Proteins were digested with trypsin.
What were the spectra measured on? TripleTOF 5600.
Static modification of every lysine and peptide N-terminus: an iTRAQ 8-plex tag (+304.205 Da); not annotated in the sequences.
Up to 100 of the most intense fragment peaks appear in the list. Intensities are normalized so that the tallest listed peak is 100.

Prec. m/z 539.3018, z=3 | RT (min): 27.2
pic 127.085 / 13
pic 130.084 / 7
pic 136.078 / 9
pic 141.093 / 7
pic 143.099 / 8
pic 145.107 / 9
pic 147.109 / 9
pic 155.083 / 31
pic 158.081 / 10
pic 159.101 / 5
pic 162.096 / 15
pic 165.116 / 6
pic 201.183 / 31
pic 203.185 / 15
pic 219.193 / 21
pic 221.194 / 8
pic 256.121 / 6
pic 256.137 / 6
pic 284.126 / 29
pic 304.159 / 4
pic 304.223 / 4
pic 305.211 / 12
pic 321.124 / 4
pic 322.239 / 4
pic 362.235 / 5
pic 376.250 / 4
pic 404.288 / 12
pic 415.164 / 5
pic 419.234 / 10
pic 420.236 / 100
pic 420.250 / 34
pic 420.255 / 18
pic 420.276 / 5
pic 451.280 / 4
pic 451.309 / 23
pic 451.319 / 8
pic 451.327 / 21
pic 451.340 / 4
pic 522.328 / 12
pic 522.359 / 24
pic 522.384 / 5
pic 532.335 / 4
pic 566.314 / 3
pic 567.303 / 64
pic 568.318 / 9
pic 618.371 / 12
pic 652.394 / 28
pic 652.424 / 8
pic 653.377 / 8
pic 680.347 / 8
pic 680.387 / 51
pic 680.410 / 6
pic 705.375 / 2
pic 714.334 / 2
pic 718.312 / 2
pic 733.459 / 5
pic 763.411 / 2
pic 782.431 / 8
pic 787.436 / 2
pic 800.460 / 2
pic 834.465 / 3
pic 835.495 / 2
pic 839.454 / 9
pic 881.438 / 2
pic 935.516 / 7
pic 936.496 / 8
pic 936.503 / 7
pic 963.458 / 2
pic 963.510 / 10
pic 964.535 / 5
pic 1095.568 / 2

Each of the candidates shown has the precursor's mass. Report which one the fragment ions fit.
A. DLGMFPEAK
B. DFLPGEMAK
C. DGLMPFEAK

(B)

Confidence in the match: 99%
Assigned peaks: b1 420.236 | b2 567.303 | b3 680.387 | internal PGE 284.126 | a3 652.394 | y2 522.359 | intact tag 305.211 | b6 963.510 | y5 839.454 | y1 451.319 | y4 782.431 | a6 935.516 | y6 936.503 | internal PGEM 415.164 | b5 834.465